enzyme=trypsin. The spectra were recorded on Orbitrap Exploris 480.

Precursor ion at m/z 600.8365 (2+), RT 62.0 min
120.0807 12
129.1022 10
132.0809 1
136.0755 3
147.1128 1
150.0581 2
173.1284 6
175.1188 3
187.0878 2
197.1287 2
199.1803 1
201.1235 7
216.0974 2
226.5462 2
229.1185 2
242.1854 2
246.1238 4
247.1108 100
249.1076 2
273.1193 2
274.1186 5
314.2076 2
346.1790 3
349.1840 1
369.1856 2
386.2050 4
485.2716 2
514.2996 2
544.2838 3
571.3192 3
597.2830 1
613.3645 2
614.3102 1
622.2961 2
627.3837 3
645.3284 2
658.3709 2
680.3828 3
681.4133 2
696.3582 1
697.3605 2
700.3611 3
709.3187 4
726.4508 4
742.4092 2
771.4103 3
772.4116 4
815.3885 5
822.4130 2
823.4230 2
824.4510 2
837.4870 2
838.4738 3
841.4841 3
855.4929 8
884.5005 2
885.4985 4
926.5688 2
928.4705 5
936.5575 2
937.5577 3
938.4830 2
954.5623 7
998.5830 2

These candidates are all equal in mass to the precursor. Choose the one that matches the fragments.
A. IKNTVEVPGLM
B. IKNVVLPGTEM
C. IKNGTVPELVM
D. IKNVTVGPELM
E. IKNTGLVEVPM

E, namely IKNTGLVEVPM.

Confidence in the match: high
Assignments:
150.06	y1 +M
247.11	y2 +P
346.18	y3 +V
242.19	b2 +IK
514.30	b5 +NTG
627.38	b6 +L
726.45	b7 +V
855.49	b8 +E
954.56	b9 +V
837.49	b8-H2O
838.47	b8-NH3
936.56	b9-H2O
926.57	a9
197.13	internal-VP
201.12	internal-VE-CO
216.10	internal-NT
229.12	internal-VE
273.12	internal-NTG
386.21	internal-NTGL